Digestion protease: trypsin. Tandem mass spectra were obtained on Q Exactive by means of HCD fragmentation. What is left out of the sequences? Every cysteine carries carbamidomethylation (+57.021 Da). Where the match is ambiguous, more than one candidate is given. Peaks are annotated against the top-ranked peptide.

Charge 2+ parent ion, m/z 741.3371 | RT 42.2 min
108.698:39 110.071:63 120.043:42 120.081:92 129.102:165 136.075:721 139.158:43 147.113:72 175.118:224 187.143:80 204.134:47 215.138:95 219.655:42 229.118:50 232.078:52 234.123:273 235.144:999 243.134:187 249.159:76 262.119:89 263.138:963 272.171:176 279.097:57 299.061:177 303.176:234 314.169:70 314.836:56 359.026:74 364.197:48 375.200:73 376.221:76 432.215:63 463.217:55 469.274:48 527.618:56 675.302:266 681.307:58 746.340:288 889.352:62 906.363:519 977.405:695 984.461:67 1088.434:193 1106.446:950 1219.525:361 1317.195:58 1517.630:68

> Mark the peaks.
immonium Y at 136.075, y1 at 175.118, int IE-28 at 215.138, a2 at 235.144, int IE at 243.134, b2 at 263.138, y2 at 303.176, int IEA at 314.169, b3 at 376.221, y3 at 432.215, y5 at 675.302, y6 at 746.340, y7-17 at 889.352, y7 at 906.363, y8 at 977.405, y9-18 at 1088.434, y9 at 1106.446, y10 at 1219.525

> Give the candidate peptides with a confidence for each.
VYIEACANEEQR (99%)